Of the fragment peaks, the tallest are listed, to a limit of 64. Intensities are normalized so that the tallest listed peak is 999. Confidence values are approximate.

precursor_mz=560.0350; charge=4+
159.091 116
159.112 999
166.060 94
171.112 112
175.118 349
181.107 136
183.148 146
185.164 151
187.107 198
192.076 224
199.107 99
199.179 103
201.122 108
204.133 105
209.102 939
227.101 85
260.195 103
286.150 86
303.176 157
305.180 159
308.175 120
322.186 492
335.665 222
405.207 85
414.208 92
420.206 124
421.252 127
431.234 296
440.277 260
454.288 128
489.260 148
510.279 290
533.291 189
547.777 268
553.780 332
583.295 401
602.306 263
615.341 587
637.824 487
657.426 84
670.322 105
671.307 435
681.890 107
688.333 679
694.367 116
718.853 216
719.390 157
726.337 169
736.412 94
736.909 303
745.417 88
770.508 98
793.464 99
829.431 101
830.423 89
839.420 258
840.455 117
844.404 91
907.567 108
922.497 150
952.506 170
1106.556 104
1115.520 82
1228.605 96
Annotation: 209.102 (b2), 688.333 (y5), 322.186 (b3), 671.307 (y5-NH3), 583.295 (b10++), 175.118 (y1), 431.234 (y3), 547.777 (b9++), 839.420 (b15++), 335.665 (y5-H2O++), 718.853 (b13++), 303.176 (y2), 181.107 (a2), 421.252 (b4), 171.112 (internal-AV), 670.322 (y5-H2O), 829.431 (b7), 414.208 (y3-NH3), 830.423 (b15-H2O++), 286.150 (y2-NH3)
Possible identities:
- AHIVFNFHQAVDGIQEQQR (0.99)
PTMs: none | Precursor mass error: -1.3 ppm | Intensity explained: 41% | Bond coverage: 12 of 18 | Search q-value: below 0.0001 | Protein match: Adenylosuccinate synthetase (adssl, A0A671TPA6) | Species: Sparus aurata | Order not shown by the fragments: A1-H2, F5-F7, H8-Q9, V11-G13

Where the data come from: Material from Sparus aurata was analysed. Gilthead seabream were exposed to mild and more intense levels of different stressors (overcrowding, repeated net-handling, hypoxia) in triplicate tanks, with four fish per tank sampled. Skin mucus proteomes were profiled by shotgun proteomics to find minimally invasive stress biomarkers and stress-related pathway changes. Experimental condition: material: skin mucus; treatment: hypoxia. The proteins underwent trypsin digestion. Note that the instrument was Q Exactive.